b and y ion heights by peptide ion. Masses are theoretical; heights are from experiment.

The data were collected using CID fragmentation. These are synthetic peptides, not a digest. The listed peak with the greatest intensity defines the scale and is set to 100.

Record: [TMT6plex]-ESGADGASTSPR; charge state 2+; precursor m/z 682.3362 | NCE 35
272.172 5 y2
359.213 16 b1
431.207 4 y9 2+
446.245 7 b2
460.251 6 y4
503.266 7 b3
547.283 2 y5
574.303 22 b4
618.321 22 y6
675.342 100 y7
689.330 54 b5
746.352 6 b6
790.369 7 y8
817.389 10 b7
861.406 4 y9
904.421 7 b8
918.428 6 y10
1005.469 20 b9
1092.501 11 b10
1189.553 11 b11

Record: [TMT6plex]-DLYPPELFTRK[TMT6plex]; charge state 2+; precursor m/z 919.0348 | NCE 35
345.197 27 b1
376.276 22 y1
447.292 3 y5 2+
458.281 32 b2
532.377 2 y2
560.340 4 y7 2+
608.866 29 y8 2+
621.345 56 b3
633.424 3 y3
690.398 9 y9 2+
718.397 8 b4
731.401 4 b10 2+
746.940 45 y10 2+
780.493 4 y4
815.450 2 b5
893.577 23 y5
944.493 6 b6
1022.620 3 y6
1057.577 3 b7
1119.672 13 y7
1216.725 100 y8
1379.788 13 y9
1461.794 4 b10
1492.873 9 y10

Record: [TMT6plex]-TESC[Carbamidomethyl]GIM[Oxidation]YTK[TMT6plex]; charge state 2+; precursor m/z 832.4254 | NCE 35
331.218 23 b1
376.276 73 y1
460.260 84 b2
477.323 60 y2
547.292 34 b3
559.283 2 y7 2+
640.387 72 y3
667.320 3 y9 2+
707.323 38 b4
764.345 51 b5
787.422 55 y4
877.429 100 b6
900.506 6 y5
957.528 31 y6
1024.464 33 b7
1117.558 21 y7
1187.527 27 b8
1204.590 55 y8
1288.575 33 b9
1333.633 17 y9

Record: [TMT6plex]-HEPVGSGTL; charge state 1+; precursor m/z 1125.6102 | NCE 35
367.229 23 b1
434.225 3 y5
496.272 100 b2
593.324 5 b3
630.346 27 y7
692.393 34 b4
749.414 17 b5
759.388 9 y8
836.446 12 b6
893.468 15 b7
994.516 23 b8

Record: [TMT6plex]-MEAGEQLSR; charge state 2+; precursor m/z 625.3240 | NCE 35
175.119 2 y1
262.151 4 y2
361.211 35 b1
375.235 4 y3
490.253 82 b2
503.294 84 y4
561.290 36 b3
618.312 22 b4
632.336 2 y5
689.358 26 y6
747.354 100 b5
760.395 91 y7
875.413 72 b6
889.437 57 y8
988.497 41 b7
1075.529 32 b8

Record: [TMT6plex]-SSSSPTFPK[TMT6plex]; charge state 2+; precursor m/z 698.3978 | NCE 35
317.202 8 b1
376.276 14 y1
404.234 7 b2
473.328 100 y2
491.266 16 b3
578.298 39 b4
620.397 16 y3
675.351 4 b5
721.445 4 y4
776.399 18 b6
818.497 53 y5
905.529 25 y6
923.467 47 b7
992.561 8 y7
1020.520 1 b8
1079.593 11 y8

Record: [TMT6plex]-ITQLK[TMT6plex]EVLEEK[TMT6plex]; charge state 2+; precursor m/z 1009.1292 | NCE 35
343.254 17 b1
376.276 59 y1
444.302 13 b2
488.282 2 y6 2+
505.318 63 y2
521.855 5 b5 2+
572.361 33 b3
586.376 18 b6 2+
634.361 45 y3
635.910 18 b7 2+
666.911 10 y7 2+
685.445 24 b4
692.452 27 b8 2+
723.453 16 y8 2+
747.445 65 y4
756.974 28 b9 2+
787.482 19 y9 2+
821.495 32 b10 2+
838.006 100 y10 2+
846.513 61 y5
975.556 62 y6
1042.703 54 b5
1171.745 89 b6
1270.813 69 b7
1332.814 61 y7
1383.898 62 b8
1445.898 32 y8
1512.940 94 b9
1573.957 18 y9
1641.983 67 b10
1675.004 60 y10

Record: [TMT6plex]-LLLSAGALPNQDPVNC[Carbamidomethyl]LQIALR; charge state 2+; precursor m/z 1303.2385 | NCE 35
456.338 10 b2
569.422 14 b3
600.383 2 y5
656.454 13 b4
713.467 2 y6
727.492 11 b5
784.513 29 b6
819.425 1 y14 2+
855.550 55 b7
873.497 3 y7
968.634 54 b8
987.540 6 y8
1179.730 2 b10
1183.662 100 y10
1307.788 2 b11
1422.815 34 b12
1426.747 2 y12
1540.790 3 y13
1618.937 2 b14
1637.843 79 y14
1732.979 1 b15
1750.927 12 y15
1821.964 4 y16
1878.985 11 y17
1950.023 5 y18

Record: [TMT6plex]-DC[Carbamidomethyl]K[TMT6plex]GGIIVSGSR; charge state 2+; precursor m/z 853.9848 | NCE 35
319.172 1 y3
345.197 6 b1
406.204 4 y4
505.228 3 b2
545.310 7 b6 2+
601.875 12 y10 2+
618.357 4 y6
651.386 11 b8 2+
681.890 100 y11 2+
694.902 3 b9 2+
723.413 5 b10 2+
766.929 11 b11 2+
788.462 5 y8
919.507 1 b4
976.529 3 b5
1089.613 6 b6
1202.697 6 b7
1301.765 3 b8
1362.772 8 y11
1388.797 1 b9
1532.851 5 b11

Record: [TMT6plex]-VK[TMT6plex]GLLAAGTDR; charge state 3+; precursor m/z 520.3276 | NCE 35
175.119 13 y1
329.239 7 b1
343.752 5 b2 2+
372.263 8 b3 2+
428.805 26 b4 2+
448.215 3 y4
485.347 32 b5 2+
556.384 20 b7 2+
584.895 16 b8 2+
590.289 12 y6
615.872 18 y10 2+
635.418 9 b9 2+
686.497 1 b2
692.932 100 b10 2+
703.373 44 y7
816.457 1 y8
856.602 1 b4
873.479 3 y9
969.686 1 b5
1230.737 1 y10

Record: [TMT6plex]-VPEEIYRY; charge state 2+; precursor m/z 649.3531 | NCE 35
329.239 48 b1
338.182 2 y2
436.711 3 y6 2+
485.237 3 y7 2+
501.246 3 y3
555.334 14 b3
558.816 63 b7 2+
614.330 18 y4
684.377 19 b4
743.372 16 y5
797.461 13 b5
872.415 2 y6
960.524 7 b6
969.468 100 y7